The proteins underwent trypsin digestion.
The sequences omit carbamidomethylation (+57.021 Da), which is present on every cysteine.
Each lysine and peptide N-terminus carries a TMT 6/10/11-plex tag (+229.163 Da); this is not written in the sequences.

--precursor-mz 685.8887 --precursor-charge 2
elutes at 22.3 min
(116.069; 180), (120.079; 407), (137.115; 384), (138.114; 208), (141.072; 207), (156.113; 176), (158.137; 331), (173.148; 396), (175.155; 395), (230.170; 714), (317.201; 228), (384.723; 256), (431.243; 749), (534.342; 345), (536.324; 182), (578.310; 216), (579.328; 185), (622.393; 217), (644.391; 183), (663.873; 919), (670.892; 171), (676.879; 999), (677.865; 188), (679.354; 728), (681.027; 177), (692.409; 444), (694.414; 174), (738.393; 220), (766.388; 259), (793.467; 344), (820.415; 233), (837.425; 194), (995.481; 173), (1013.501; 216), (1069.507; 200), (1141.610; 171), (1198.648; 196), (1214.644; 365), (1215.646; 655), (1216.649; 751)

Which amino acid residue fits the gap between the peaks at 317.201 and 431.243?
The gap is 114.042, which matches asparagine (N), residue mass 114.043.

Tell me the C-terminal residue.
It is lysine (K).

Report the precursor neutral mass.
1369.763 Da, which is the difference m/z − 1.00728 multiplied by 2.

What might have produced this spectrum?
SNFTSASAK (confident, 99%)

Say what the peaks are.
534.342 y3+ +SAK
692.409 y5+ +SA
317.201 b1+ +S
431.243 b2+ +N
578.310 b3+ +F
679.354 b4+ +T
766.388 b5+ +S
837.425 b6+ +A
738.393 a5+
676.879 precursor-H2O++
120.079 imm F
230.170 whole tag

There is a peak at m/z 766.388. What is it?
The identity of the m/z 766.388 peak is b5+: the first 5 residues (SNFTS), charge 1+.

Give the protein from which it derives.
Thylakoid lumenal protein, chloroplastic (HaLaN_03697, A0A699Z035, Haematococcus lacustris), residues 154 to 162.